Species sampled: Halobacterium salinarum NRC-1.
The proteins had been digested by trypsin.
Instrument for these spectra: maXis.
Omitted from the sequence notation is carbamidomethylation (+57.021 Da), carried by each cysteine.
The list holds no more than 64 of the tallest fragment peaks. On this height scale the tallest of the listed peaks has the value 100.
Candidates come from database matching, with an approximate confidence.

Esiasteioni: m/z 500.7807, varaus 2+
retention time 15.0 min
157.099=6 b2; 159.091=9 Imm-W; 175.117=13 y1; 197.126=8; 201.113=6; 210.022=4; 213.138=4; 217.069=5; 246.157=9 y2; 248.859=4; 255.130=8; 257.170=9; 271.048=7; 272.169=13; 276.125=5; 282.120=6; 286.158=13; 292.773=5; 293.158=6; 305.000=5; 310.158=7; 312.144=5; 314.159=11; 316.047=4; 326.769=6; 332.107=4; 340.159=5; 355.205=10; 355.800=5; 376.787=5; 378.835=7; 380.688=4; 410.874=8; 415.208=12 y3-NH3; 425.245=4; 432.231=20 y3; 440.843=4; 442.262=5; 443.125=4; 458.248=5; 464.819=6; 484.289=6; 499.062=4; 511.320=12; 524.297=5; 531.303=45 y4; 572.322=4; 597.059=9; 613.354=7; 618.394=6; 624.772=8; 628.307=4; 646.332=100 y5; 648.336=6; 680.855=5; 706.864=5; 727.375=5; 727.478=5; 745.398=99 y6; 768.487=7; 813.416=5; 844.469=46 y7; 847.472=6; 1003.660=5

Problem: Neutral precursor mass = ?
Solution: With 1.00728 as the proton mass, (m/z − 1.00728) × 2 = 999.547 Da.

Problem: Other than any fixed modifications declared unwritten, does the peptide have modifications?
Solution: Modifications to report: none.

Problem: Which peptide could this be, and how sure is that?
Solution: {"GVVVDVWAR": 0.99}

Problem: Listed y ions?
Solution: y1, y2, y3, y4, y5, y6 and y7.